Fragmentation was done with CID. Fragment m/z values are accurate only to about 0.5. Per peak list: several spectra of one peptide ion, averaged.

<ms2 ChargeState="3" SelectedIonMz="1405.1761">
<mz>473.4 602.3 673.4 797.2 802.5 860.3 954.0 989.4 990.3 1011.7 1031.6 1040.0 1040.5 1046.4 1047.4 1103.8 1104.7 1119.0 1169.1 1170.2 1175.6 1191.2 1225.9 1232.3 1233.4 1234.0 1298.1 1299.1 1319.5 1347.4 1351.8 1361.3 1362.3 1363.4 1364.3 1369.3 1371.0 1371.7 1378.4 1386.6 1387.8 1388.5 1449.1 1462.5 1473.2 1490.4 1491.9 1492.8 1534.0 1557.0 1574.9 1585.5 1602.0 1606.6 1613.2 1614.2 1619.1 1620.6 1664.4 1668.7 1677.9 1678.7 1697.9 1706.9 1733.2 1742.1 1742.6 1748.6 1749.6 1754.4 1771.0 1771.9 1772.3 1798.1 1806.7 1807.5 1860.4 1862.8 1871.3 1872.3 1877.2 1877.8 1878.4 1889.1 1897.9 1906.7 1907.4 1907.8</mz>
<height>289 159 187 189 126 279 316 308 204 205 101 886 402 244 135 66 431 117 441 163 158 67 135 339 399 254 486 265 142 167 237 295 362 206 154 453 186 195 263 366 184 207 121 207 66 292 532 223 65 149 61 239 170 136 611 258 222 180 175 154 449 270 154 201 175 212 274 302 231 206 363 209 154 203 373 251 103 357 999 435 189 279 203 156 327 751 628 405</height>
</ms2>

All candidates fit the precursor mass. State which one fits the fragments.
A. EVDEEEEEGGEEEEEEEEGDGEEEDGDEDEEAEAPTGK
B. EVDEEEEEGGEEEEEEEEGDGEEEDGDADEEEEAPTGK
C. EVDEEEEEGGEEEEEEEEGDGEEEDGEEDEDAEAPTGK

A = EVDEEEEEGGEEEEEEEEGDGEEEDGDEDEEAEAPTGK. How many b and y ions match? 32 for A, 30 for B and 30 for C.

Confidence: 0.99
Peaks accounted for:
473.4: y5
602.3: y6 or b5
673.4: y7
802.5: y8
860.3: b7
954.0: y18++
989.4: b8
990.3: b8 iso1
1011.7: y19++
1040.0: y20++
1046.4: y10 or b9
1104.7: y21++
1169.1: y22++
1175.6: y11
1232.3: b11
1233.4: y23++
1298.1: y24++
1347.4: y13
1361.3: b12
1362.3: y25++
1462.5: y14 or b26++
1490.4: b13
1491.9: y27++
1613.2: y30++
1668.7: y31-H2O++
1677.9: y31++
1706.9: b30++
1742.6: y32++
1748.6: b15
1749.6: b15 iso1
1771.0: b31++
1806.7: y33++ or b32++
1871.3: y34++ or b33++
1877.8: b16
1897.9: b34-H2O++
1906.7: y18